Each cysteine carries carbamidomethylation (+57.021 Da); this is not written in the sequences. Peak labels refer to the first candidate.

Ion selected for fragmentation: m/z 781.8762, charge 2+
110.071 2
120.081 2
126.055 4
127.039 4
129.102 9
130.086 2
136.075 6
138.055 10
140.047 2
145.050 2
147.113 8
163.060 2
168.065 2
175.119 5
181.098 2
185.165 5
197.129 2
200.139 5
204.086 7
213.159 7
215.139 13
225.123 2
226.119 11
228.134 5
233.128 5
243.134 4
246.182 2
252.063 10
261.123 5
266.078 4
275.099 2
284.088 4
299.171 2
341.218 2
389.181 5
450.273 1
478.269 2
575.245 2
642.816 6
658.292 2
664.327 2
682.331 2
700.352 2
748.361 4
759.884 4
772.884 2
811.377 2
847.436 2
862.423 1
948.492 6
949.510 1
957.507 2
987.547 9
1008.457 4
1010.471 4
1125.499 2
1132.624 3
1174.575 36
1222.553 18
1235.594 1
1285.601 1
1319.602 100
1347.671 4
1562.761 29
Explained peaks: 147.113 (y1), 246.182 (y2), 478.269 (y4), 664.327 (y6), 948.492 (y9), 1174.575 (y11), 700.352 (y13++), 261.123 (b2), 389.181 (b3), 129.102 (y1-H2O), 130.086 (y1-NH3), 1285.601 (y12-NH3), 642.816 (y12-H2O++), 233.128 (a2), 136.075 (Y immonium)
Interpretation: YPQPEGNLGETMVK - 99%
Mods: none
Formula: C68H107N17O23S
Share of listed intensity explained: 24%
Cleavages seen: 8 of 13
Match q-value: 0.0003
Protein match: Endophilin-A (NEMVEDRAFT_v1g194841, A7SYP4)
Position in protein: 86-99
Order not shown by the fragments: P4-E5, G6-L8, G9-E10, T11-M12

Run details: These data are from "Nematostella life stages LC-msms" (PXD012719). This one is from Nematostella vectensis. The protein sample was treated with trypsin for digestion. MS used: Q Exactive. Peaks come from MaxQuant's processed lists, in which most multiply charged fragments are given as 1+.